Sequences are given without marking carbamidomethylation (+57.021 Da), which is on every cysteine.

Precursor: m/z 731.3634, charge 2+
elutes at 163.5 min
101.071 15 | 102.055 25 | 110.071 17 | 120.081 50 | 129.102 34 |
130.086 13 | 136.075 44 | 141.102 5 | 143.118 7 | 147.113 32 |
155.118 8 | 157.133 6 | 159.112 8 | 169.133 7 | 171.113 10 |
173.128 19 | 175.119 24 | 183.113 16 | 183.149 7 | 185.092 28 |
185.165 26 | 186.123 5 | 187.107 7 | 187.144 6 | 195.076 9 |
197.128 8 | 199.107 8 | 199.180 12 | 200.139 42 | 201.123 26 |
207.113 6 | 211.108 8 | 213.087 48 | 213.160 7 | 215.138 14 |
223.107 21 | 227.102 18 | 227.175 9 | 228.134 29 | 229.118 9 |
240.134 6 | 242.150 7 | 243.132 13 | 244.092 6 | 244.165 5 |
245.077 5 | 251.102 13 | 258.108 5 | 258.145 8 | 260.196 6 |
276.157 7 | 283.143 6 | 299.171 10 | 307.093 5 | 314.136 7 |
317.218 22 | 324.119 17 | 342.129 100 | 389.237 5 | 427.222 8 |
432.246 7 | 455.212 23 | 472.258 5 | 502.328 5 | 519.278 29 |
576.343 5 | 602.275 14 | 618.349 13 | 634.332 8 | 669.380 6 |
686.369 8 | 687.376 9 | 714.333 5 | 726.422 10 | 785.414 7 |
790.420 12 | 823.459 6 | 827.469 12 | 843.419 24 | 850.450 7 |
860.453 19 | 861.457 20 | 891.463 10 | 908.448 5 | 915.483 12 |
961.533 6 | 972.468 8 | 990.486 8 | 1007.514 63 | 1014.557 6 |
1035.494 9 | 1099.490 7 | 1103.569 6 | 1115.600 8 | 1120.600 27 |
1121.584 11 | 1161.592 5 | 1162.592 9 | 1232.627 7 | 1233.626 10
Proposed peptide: DPELFQNVSDGLK, 0.99
Mods: none; Error: -1.7 ppm; Intensity explained: 46%; Cleavages seen: 10 of 12; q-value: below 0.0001; Protein: EH domain-containing protein 1a isoform X1 (ehd1a, A0AC58H618); Protein positions: 12-24; Measured neutral mass: 1460.712 Da; Residues whose order the peaks leave open: D1-P2, Q6-N7
Assignments:
101.071	imm. Q
102.055	imm. E
120.081	imm. F
129.102	y_1-H2O
130.086	y_1-NH3
147.113	y_1
185.092	a_2
195.076	b_2-H2O
213.087	b_2
260.196	y_2
314.136	a_3
317.218	y_3
324.119	b_3-H2O
342.129	b_3
432.246	y_4
455.212	b_4
519.278	y_5
602.275	b_5
618.349	y_6
843.419	y_8-NH3
860.453	y_8
861.457	y_8 iso1
990.486	y_9-NH3
1007.514	y_9
1103.569	y_10-NH3
1120.600	y_10

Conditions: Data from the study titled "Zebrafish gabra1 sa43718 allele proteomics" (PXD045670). Source species: Danio rerio. Conditions of this sample: material: whole brain homogenate. Proteolysis was carried out with trypsin. Data acquired on Q Exactive.